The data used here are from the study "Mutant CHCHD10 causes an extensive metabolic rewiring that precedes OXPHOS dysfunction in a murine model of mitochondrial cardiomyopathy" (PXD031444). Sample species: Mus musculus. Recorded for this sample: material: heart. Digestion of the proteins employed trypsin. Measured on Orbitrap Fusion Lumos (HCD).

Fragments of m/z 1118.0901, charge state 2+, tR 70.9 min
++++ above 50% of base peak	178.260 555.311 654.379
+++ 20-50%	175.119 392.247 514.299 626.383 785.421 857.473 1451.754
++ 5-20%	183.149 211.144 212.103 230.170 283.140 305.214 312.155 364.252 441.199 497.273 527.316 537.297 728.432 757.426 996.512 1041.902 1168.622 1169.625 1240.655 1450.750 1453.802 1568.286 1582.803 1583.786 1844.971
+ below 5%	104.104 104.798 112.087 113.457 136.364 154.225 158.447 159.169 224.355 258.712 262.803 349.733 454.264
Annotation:
imm R-NH3	112.087
y1	175.119
int IP-CO	183.149
int IP	211.144
int PN	212.103
int PNA	283.140
tag ion	305.214
int PVD	312.155
a1	364.252
b1	392.247
int PVDE	441.199
y4-NH3	497.273
y4	514.299
a2	527.316
b2-H2O	537.297
b2	555.311
a3	626.383
b3	654.379
y6	728.432
a4	757.426
b4	785.421
y7	857.473
b6	996.512
y10	1168.622
y13	1450.750
Best candidate: [+304.2071]-SYVMPNAPVDETIPLER
Confidence: 99%
Elemental formula: C93[13C]7H160N22[15N]2O31S
Theoretical neutral mass: 2234.1578 Da
Precursor error: +3.5 ppm
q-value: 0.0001
Protein match: Endonuclease G, mitochondrial (Endog, O08600)
Residues: 243-259
Organism: Mus musculus
Stretches of unproven order: P5-N6, P8-D10, T12-I13, P14-E16